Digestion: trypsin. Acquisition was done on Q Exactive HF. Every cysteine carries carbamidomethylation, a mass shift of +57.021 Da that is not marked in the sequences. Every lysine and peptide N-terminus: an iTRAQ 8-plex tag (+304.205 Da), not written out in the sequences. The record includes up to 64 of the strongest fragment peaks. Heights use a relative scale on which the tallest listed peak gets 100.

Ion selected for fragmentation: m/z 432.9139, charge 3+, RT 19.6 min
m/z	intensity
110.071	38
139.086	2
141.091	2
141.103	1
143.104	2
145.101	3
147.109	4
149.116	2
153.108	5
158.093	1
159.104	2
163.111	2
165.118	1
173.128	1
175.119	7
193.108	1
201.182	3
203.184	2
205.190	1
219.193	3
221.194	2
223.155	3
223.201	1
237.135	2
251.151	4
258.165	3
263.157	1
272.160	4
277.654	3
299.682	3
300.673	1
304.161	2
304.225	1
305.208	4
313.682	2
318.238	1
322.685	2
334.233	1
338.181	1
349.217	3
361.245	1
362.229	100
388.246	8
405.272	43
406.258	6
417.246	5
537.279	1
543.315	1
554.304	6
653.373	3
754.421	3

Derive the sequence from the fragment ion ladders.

The neutral mass calculated from the precursor m/z 432.9139 and charge 3+ is 1295.720 Da.

In the y series, reading runs from the C-terminus and begins at water plus a proton (19.018):
y1 175.119: +156.101 = R
y2 304.161: +129.042 = E
y3 417.246: +113.085 = L/I
y4 554.304: +137.058 = H
y5 653.373: +99.069 = V
y6 754.421: +101.048 = T
From: last y ion; to: whole peptide (MH+); difference: 542.31 = a gap that may be H + T, after taking off the terminal +304.21 (this step gives no order)

The b-ion series, read from the N-terminus, with a start of 1.007 (one proton):
b1 406.258: +405.251 = T with the terminal +304.21
b2 543.315: +137.057 = H

Assigned peptide THTVHLER, theoretical mass 1295.725 Da. Telling L from I takes more than these masses.

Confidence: very strong
What each peak is:
- 175.119: y1
- 304.161: y2
- 417.246: y3
- 554.304: y4
- 277.654: y4 2+
- 653.373: y5
- 754.421: y6
- 406.258: b1
- 543.315: b2
- 272.160: b2 2+
- 322.685: b3 2+
- 158.093: y1-NH3
- 537.279: y4-NH3
- 263.157: b2-H2O 2+
- 313.682: b3-H2O 2+
- 338.181: HTV internal
- 110.071: immonium H